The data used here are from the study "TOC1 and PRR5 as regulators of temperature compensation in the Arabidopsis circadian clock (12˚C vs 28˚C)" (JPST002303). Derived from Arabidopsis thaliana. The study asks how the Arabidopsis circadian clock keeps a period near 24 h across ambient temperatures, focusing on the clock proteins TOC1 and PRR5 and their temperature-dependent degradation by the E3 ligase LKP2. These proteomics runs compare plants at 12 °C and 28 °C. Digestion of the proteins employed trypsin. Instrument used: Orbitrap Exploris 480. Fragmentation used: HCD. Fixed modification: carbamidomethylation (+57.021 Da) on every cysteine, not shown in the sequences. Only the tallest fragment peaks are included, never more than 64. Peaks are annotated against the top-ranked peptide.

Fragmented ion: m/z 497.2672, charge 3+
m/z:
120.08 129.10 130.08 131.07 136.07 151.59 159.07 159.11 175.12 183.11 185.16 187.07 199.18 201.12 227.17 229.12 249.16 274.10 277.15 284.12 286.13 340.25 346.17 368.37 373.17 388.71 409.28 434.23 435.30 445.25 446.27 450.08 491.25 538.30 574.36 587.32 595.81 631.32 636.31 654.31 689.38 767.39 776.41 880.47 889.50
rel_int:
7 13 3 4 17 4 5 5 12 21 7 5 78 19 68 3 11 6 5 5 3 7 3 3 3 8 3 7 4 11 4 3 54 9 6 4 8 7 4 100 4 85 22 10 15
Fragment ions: [(175.12, "y1 +R"), (446.27, "y4 +SAL"), (574.36, "y5 +K"), (689.38, "y6 +D"), (776.41, "y7 +S"), (388.71, "y7^2"), (889.50, "y8 +L"), (445.25, "y8^2"), (538.30, "y10^2 +SV"), (595.81, "y11^2 +D"), (631.32, "y12^2 +A"), (229.12, "b2 +EV"), (587.32, "y11-NH3^2"), (201.12, "a2"), (491.25, "parent-H2O^3")]
What it could be:
1) EVADSVLSDKSALR | very strong, 99%
Elemental formula: C62H108N18O24; Calculated monoisotopic mass: 1488.7784 Da; Share of listed intensity explained: 27%; Cleavages seen: 9 of 13; Precursor neutral mass: 1488.780 Da; Stretches of unproven order: E1-V2, S5-V6, S11-L13